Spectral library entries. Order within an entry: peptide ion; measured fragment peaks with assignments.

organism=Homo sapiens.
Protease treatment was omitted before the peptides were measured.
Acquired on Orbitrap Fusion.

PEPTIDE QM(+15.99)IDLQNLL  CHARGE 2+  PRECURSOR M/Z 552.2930
84.045	8	Imm-Q-NH3
86.094	3	?
86.097	53	Imm-L/I
87.056	7	Imm-N
101.072	4	a1+
120.082	3	?
132.103	4	y1+
173.488	3	?
183.114	3	?
195.079	3	?
200.141	3	?
217.139	3	?
226.084	3	?
245.188	4	y2+
259.078	7	b2-NH3+
276.104	4	b2+
294.148	3	?
359.231	3	y3+
372.163	4	b3-NH3+
389.188	3	b3+
422.206	3	?
441.184	3	?
472.753	3	?
486.208	7	b4-H2O+
487.192	10	b4-NH3+
504.218	7	b4+
599.292	3	b5-H2O+
600.278	3	b5-NH3+
617.304	11	b5+
634.326	3	?
745.364	14	b6+
841.396	5	b7-H2O+
842.385	6	b7-NH3+
843.377	3	?
858.410	4	?
859.407	100	b7+
972.492	36	b8+
1085.577	10	?
1102.656	5	?
1103.510	34	?
Confidence: very strong, 99%

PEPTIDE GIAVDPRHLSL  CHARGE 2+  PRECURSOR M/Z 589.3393
86.096	3	Imm-L/I
136.075	2	?
143.118	7	a2+
146.601	2	?
146.618	3	?
146.626	2	?
171.112	4	b2+
242.150	3	b3+
254.161	1	?
609.348	2	?
722.431	20	y6+
837.457	2	y7+
846.453	1	b8+
936.531	1	y8+
1007.564	5	y9+
1046.572	1	b10+
1177.670	100	parent+
Confidence: very strong, 99%

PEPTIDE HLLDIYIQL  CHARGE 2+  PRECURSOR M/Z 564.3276
84.044	5	Imm-Q-NH3
86.097	61	Imm-L/I
89.060	16	?
101.072	8	Imm-Q
110.072	8	Imm-H
120.081	5	?
130.051	3	?
132.103	9	y1+
133.087	18	?
136.077	23	Imm-Y
147.077	5	?
173.483	17	?
177.113	5	?
197.129	4	?
199.182	6	LL-CO internal
223.157	8	a2+
227.176	5	LL internal
242.152	24	y2-H2O+
243.136	14	y2-NH3+
251.152	11	b2+
260.162	20	y2+
346.225	7	b3-H2O+
357.215	7	?
479.265	18	b4+
498.785	9	b8++
547.331	5	?
547.366	11	?
592.351	29	b5+
686.336	4	?
689.199	4	?
727.422	5	a6+
737.338	6	?
755.415	74	b6+
771.444	11	?
868.500	100	b7+
891.856	4	?
900.398	7	?
996.553	13	b8+
1015.246	4	?
1126.549	42	?
Confidence: very strong, 99%

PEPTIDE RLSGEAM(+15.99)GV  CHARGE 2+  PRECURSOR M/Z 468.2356
118.086	12	y1+
129.102	17	?
138.055	2	?
157.097	2	y2-H2O+
175.108	32	y2+
205.064	2	M(+15.99)G internal
225.171	3	?
253.166	2	b2-NH3+
258.145	3	y3-CH4SO+
270.193	2	b2+
322.143	8	y3+
349.185	2	?
357.225	2	b3+
377.695	3	?
393.180	3	y4+
414.247	6	b4+
498.267	4	?
515.294	16	a5+
525.277	2	b5-H2O+
526.262	5	b5-NH3+
543.289	54	b5+
560.314	2	?
568.320	3	?
586.330	23	a6+
596.315	5	b6-H2O+
614.325	70	b6+
666.276	2	y7+
669.367	17	?
697.362	10	b7-CH4SO+
726.387	12	?
743.354	2	b7-H2O+
754.383	4	b8-CH4SO+
761.360	100	b7+
818.380	46	b8+
825.457	5	?
853.453	4	?
871.463	56	?
889.456	11	?
917.450	24	?
935.460	66	parent+
Confidence: very strong, 99%